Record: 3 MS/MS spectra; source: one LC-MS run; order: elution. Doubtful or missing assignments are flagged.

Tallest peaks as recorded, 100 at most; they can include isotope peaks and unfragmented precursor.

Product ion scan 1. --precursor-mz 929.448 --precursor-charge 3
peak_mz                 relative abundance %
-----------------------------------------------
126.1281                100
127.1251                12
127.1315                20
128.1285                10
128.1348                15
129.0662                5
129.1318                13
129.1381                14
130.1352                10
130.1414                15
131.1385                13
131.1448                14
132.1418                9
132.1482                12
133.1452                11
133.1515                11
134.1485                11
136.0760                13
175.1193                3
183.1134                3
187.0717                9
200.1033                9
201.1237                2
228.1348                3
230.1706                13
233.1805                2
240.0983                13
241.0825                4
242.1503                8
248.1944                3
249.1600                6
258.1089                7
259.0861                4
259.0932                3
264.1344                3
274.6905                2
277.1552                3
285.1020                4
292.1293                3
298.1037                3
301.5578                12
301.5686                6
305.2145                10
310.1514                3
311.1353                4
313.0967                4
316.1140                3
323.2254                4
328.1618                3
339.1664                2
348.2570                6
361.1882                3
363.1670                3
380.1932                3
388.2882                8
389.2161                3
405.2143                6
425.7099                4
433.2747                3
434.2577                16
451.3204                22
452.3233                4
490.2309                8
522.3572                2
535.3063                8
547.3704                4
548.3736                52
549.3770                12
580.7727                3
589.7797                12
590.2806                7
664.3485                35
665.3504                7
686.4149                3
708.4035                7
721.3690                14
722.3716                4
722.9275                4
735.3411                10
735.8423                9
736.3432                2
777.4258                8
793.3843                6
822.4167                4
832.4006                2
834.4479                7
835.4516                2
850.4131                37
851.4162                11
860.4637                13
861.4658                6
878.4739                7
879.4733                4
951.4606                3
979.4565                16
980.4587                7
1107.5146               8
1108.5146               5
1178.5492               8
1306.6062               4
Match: [+304.2071]-ETEGEEQAQYLQVTS[+79.9663]C[+58.0055]PK[+304.2071], 50%; alternatively [+304.2071]-ETEGEEQAQYLQVT[+79.9663]SC[+58.0055]PK[+304.2071], 40%
The doubt is over which residue is modified.
Source protein: Potassium voltage-gated channel subfamily A member 2 (Kcna2, P63141); Taxon: Mus musculus
Annotated peaks for the first candidate: 451.3204 = y1, 548.3736 = y2, 274.6905 = y2^2, 434.2577 = b1, 535.3063 = b2, 664.3485 = b3, 721.3690 = b4, 850.4131 = b5, 979.4565 = b6, 1107.5146 = b7, 1178.5492 = b8, 1306.6062 = b9, 832.4006 = b5-H2O, 822.4167 = a5, 951.4606 = a6, 183.1134 = int(VT-H2O), 187.0717 = int(EG), 200.1033 = int(QA), 201.1237 = int(VT), 228.1348 = int(QV), 240.0983 = int(EQ-H2O), 241.0825 = int(EE-H2O), 242.1503 = int(LQ), 249.1600 = int(YL-CO), 258.1089 = int(EQ), 259.0932 = int(EE), 264.1344 = int(QY-CO), 277.1552 = int(YL), 292.1293 = int(QY), 298.1037 = int(EGE-H2O), 316.1140 = int(EGE), 328.1618 = int(QAQ), 363.1670 = int(AQY), 405.2143 = int(QYL), 136.0760 = immonium Y, 305.2145 = cleaved tag, 126.1281 = reporter ion, 127.1251 = reporter ion, 127.1315 = reporter ion, 128.1285 = reporter ion, 128.1348 = reporter ion, 129.1318 = reporter ion, 129.1381 = reporter ion, 130.1352 = reporter ion, 130.1414 = reporter ion, 131.1385 = reporter ion, 131.1448 = reporter ion, 132.1418 = reporter ion, 132.1482 = reporter ion, 133.1452 = reporter ion, 133.1515 = reporter ion, 134.1485 = reporter ion, 452.3233 = y1 13C, 549.3770 = y2 13C, 665.3504 = b3 13C, 722.3716 = b4 13C, 851.4162 = b5 13C, 980.4587 = b6 13C, 1108.5146 = b7 13C

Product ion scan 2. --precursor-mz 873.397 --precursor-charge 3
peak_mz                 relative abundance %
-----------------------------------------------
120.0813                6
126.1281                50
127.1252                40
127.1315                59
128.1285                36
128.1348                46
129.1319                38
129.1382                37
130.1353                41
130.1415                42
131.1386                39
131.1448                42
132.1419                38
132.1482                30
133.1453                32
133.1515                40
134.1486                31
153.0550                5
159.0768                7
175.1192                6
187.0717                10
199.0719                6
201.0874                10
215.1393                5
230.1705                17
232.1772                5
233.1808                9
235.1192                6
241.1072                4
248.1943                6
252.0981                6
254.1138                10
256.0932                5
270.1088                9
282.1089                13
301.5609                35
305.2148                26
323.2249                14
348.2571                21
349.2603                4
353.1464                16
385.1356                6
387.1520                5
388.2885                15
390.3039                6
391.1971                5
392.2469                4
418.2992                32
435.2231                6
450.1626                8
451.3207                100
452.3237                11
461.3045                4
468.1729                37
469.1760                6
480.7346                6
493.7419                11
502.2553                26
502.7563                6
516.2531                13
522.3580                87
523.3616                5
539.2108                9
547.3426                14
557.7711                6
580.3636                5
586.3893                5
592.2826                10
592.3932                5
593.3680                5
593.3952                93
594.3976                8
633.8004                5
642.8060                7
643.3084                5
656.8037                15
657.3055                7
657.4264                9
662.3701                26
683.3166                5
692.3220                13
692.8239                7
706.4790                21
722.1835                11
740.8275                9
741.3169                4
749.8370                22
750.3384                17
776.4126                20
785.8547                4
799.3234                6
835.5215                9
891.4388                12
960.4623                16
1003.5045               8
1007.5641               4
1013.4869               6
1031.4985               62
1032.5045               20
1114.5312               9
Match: [TMTpro]-LEDNDS[Phospho]ATS[Phospho]EADAEIAAK[TMTpro], 80%; alternatively [TMTpro]-LEDNDS[Phospho]AT[Phospho]SEADAEIAAK[TMTpro], 20%
The doubt is over which residue is modified.
Source protein: Centrosomal protein of 41 kDa (Cep41, Q99NF3); Taxon: Mus musculus
Annotated peaks for the first candidate: 451.3207 = y1, 522.3580 = y2, 593.3952 = y3, 706.4790 = y4, 835.5215 = y5, 418.2992 = b1, 547.3426 = b2, 662.3701 = b3, 776.4126 = b4, 891.4388 = b5, 960.4623 = b6-H3PO4, 1031.4985 = b7-H3PO4, 390.3039 = a1, 159.0768 = int(AD-CO), 187.0717 = int(AD), 201.0874 = int(EA), 387.1520 = int(EADA), 305.2148 = cleaved tag, 126.1281 = reporter ion, 127.1252 = reporter ion, 127.1315 = reporter ion, 128.1285 = reporter ion, 128.1348 = reporter ion, 129.1319 = reporter ion, 129.1382 = reporter ion, 130.1353 = reporter ion, 130.1415 = reporter ion, 131.1386 = reporter ion, 131.1448 = reporter ion, 132.1419 = reporter ion, 132.1482 = reporter ion, 133.1453 = reporter ion, 133.1515 = reporter ion, 134.1486 = reporter ion, 452.3237 = y1 13C, 523.3616 = y2 13C, 594.3976 = y3 13C, 1032.5045 = b7-H3PO4 13C

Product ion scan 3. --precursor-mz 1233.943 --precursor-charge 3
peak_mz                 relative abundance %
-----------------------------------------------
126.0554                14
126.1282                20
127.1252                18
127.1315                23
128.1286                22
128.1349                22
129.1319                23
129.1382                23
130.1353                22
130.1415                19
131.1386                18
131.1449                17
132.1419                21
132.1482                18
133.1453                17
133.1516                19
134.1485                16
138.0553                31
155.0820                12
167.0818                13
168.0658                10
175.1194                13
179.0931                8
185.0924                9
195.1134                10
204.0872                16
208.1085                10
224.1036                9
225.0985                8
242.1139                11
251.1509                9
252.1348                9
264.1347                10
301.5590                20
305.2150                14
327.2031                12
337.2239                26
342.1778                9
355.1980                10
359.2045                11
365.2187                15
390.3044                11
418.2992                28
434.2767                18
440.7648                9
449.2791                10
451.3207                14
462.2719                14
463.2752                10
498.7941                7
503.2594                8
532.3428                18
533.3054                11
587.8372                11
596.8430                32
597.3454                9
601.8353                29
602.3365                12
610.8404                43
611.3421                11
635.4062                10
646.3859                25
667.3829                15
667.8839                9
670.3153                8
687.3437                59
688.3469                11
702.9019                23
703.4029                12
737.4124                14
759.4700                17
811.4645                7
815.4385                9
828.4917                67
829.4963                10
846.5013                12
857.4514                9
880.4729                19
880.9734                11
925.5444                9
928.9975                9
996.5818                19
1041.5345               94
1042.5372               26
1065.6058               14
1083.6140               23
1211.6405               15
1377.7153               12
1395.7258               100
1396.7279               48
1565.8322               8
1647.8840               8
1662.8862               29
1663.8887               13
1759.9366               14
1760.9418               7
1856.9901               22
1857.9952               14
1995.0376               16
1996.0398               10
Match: [TMTpro]-LNNLS[Phospho]PASHLASSS[Phospho]PPPGLPSGLPSGLPSGSPSR, 80%; alternatively [TMTpro]-LNNLSPAS[Phospho]HLASSS[Phospho]PPPGLPSGLPSGLPSGSPSR, 10%; alternatively [TMTpro]-LNNLS[Phospho]PASHLASS[Phospho]SPPPGLPSGLPSGLPSGSPSR, 5%
The doubt is over which residue is modified.
Source protein: SRC kinase signaling inhibitor 1 (Srcin1, Q9QWI6); Taxon: Mus musculus
Annotated peaks for the first candidate: 175.1194 = y1, 359.2045 = y3, 503.2594 = y5, 252.1348 = y5^2, 687.3437 = y7, 857.4514 = y9, 1041.5345 = y11, 1211.6405 = y13, 1395.7258 = y15, 1565.8322 = y17, 1662.8862 = y18, 1759.9366 = y19, 880.4729 = y19^2, 1856.9901 = y20, 928.9975 = y20^2, 418.2992 = b1, 532.3428 = b2, 646.3859 = b3, 759.4700 = b4, 342.1778 = y3-NH3, 670.3153 = y7-NH3, 1377.7153 = y15-H2O, 828.4917 = b5-H3PO4, 925.5444 = b6-H3PO4, 996.5818 = b7-H3PO4, 1083.6140 = b8-H3PO4, 610.8404 = b9-H3PO4^2, 667.3829 = b10-H3PO4^2, 702.9019 = b11-H3PO4^2, 390.3044 = a1, 155.0820 = int(PG), 167.0818 = int(PS-H2O), 185.0924 = int(PS), 195.1134 = int(PP), 224.1036 = int(PSG-H2O), 225.0985 = int(SH), 242.1139 = int(PSG), 251.1509 = int(HL), 355.1980 = int(GLPS), 365.2187 = int(PPGL), 462.2719 = int(PPPGL), 305.2150 = cleaved tag, 126.1282 = reporter ion, 127.1252 = reporter ion, 127.1315 = reporter ion, 128.1286 = reporter ion, 128.1349 = reporter ion, 129.1319 = reporter ion, 129.1382 = reporter ion, 130.1353 = reporter ion, 130.1415 = reporter ion, 131.1386 = reporter ion, 131.1449 = reporter ion, 132.1419 = reporter ion, 132.1482 = reporter ion, 133.1453 = reporter ion, 133.1516 = reporter ion, 134.1485 = reporter ion, 611.3421 = b9-H3PO4^2 13C, 667.8839 = b10-H3PO4^2 13C, 688.3469 = y7 13C, 703.4029 = b11-H3PO4^2 13C, 829.4963 = b5-H3PO4 13C, 880.9734 = y19^2 13C, 1042.5372 = y11 13C, 1396.7279 = y15 13C, 1663.8887 = y18 13C, 1760.9418 = y19 13C, 1857.9952 = y20 13C

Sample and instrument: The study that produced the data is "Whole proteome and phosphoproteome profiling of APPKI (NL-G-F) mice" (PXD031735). Taxon: Mus musculus. Cleavage enzyme: trypsin. The instrument was Q Exactive HF, and the fragmentation method was HCD.